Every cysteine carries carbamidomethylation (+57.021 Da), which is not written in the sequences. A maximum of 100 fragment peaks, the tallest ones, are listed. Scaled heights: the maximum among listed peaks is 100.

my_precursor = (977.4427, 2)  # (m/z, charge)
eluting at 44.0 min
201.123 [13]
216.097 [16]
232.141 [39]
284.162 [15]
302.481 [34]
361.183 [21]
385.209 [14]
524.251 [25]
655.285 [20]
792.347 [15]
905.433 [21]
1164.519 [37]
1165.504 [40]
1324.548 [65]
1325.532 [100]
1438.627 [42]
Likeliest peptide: VTTTNICGSDLHMYEGR (prob. 0.99)
PTMs: only the fixed ones | Elemental formula: C80H128N24O29S2 | Calculated mass: 1952.8720 Da | Intensity explained: 58% | Neutral mass: 1952.871 Da | Order not shown by the fragments: V1-T2, T3-I6, G8-D10, G16-R17
Peaks accounted for: 201.123 -> b(2); 216.097 -> internal TN; 232.141 -> y(2); 284.162 -> b(3)-H2O; 361.183 -> y(3); 385.209 -> b(4)-H2O; 524.251 -> y(4); 655.285 -> y(5); 792.347 -> y(6); 905.433 -> y(7); 1164.519 -> y(10); 1324.548 -> y(11)

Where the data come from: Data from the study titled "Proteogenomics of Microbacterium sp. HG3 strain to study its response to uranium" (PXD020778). Sample source (organism): Microbacterium sp. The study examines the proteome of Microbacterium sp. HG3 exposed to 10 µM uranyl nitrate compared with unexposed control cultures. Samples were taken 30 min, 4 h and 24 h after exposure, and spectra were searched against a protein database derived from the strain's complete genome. Experimental condition: strain: HG3. Enzyme used for proteolysis: trypsin. What were the spectra measured on? Q Exactive HF.